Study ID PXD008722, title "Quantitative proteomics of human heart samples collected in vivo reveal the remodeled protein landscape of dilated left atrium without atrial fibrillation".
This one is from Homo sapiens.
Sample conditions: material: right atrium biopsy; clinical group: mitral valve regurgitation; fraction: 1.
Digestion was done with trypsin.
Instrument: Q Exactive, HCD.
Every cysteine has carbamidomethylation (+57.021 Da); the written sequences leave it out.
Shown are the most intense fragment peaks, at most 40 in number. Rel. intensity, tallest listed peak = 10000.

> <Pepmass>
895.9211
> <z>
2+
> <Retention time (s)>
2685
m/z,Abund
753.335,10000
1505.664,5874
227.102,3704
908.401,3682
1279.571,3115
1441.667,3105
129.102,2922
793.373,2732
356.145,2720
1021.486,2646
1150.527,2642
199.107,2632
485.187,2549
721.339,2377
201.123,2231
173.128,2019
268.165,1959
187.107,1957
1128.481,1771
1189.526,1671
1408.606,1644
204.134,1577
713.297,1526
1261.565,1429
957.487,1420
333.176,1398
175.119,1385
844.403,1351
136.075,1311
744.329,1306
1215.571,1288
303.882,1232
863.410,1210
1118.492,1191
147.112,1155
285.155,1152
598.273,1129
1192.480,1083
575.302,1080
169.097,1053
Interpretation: VSVPEEELDAM(+15.99)LQ(+0.98)EGK
Conf.: almost certain, 98%
Other candidates: -
Chemical formula: C75H123N17O31S
Theoretical neutral mass: 1789.8292 Da
Error: -0.8 ppm
Explained intensity: 82%
Bond coverage: 12 of 15
Protein's organism: Homo sapiens
Measured neutral mass: 1789.828 Da
Ion assignments: 753.34 -> y13++, 1505.66 -> y13, 227.10 -> int PE, 908.40 -> y8, 1279.57 -> y11, 1441.67 -> y13-CH4SO, 129.10 -> y1-H2O, 793.37 -> y7, 356.15 -> int PEE, 1021.49 -> y9, 1150.53 -> y10, 199.11 -> int PE-CO, 485.19 -> int PEEE, 721.34 -> y13-CH4SO++, 268.17 -> b3-H2O, 187.11 -> b2, 1408.61 -> y12, 204.13 -> y2, 713.30 -> int PEEELD, 1261.57 -> y11-H2O, 957.49 -> y9-CH4SO, 333.18 -> y3, 844.40 -> y8-CH4SO, 744.33 -> y13-H2O++, 1215.57 -> y11-CH4SO, 147.11 -> y1, 598.27 -> int PEEEL, 575.30 -> y5, 169.10 -> b2-H2O